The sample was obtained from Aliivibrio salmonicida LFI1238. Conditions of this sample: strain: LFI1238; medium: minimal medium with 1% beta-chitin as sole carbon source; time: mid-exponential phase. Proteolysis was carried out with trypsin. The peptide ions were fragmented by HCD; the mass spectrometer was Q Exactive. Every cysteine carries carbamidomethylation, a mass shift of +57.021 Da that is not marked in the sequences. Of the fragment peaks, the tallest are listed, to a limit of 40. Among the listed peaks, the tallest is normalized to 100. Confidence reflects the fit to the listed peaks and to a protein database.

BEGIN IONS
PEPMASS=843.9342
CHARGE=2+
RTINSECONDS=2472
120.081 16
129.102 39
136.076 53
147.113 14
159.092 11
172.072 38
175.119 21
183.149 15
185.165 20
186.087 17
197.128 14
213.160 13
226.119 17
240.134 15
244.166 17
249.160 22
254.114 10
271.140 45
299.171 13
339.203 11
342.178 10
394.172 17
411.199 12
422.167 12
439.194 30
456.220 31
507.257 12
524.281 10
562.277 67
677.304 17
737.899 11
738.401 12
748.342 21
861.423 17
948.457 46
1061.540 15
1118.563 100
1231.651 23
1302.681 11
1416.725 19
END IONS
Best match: NGVNAIGLSLADGGLCR
Match probability: 99%
Elemental formula: C69H119N23O24S
Intensity explained: 60%
Protein: Acetylglutamate kinase (argB, B6EMN7)
Protein's organism: Aliivibrio salmonicida
Residues whose order the peaks leave open: N1-G2, G13-C16
Fragment matches:
* 175.119 = y1
* 562.277 = y5
* 677.304 = y6
* 748.342 = y7
* 861.423 = y8
* 948.457 = y9
* 1061.540 = y10
* 1118.563 = y11
* 1231.651 = y12
* 1302.681 = y13
* 1416.725 = y14
* 172.072 = b2
* 271.140 = b3
* 456.220 = b5
* 254.114 = b3-NH3
* 439.194 = b5-NH3
* 186.087 = int. NA
* 299.171 = int. NAI
* 342.178 = int. GVNA